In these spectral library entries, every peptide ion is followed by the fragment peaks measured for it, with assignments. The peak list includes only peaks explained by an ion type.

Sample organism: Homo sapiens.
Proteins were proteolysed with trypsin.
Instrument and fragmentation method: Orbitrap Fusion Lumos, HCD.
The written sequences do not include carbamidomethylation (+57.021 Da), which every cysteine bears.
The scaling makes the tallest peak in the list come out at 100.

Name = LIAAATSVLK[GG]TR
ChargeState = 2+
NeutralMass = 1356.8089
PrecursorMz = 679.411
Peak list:
199.1797, 72% "a2"
227.1751, 48% "b2"
298.2120, 50% "b3"
518.3047, 39% "y3"
817.4895, 62% "y6"
918.5299, 85% "y7"
989.5688, 93% "y8"
1060.6133, 61% "y9"
1131.6515, 100% "y10"
How sure: confident